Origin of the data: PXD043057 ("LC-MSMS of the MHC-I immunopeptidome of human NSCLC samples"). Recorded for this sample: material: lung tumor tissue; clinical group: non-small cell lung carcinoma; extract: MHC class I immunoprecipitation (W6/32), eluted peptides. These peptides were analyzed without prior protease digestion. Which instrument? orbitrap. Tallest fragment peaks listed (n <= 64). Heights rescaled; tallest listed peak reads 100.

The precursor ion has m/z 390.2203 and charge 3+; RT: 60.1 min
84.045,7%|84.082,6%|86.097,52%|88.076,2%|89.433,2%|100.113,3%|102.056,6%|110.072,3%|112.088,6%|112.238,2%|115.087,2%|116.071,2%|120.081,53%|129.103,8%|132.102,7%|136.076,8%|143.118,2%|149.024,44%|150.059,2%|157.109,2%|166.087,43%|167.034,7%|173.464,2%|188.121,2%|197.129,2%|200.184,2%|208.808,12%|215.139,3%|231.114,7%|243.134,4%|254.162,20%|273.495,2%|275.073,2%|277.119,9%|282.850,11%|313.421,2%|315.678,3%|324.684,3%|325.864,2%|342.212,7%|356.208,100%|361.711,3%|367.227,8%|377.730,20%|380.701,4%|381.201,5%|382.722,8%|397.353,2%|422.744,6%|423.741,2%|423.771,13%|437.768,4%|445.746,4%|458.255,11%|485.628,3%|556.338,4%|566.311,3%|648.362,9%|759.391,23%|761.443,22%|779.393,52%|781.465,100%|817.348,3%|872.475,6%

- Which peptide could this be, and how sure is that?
  RPHKEILEF
Probability: 0.99

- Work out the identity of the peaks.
  y1 = 166.087, y7++ = 458.255, b2 = 254.162, b5 = 648.362, b5++ = 324.684, b6 = 761.443, b7++ = 437.768, y2-H2O = 277.119, b5-H2O++ = 315.678, immonium E-H2O = 84.045, immonium K-NH3 = 84.082, immonium L/I = 86.097, immonium E = 102.056, immonium H = 110.072, immonium R-NH3 = 112.088, immonium F = 120.081

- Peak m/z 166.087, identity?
  It is y1 at m/z 166.087: the last residue (F), charge 1+.

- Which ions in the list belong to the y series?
  y1 and y7.

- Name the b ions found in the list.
  b2, b5, b6 and b7.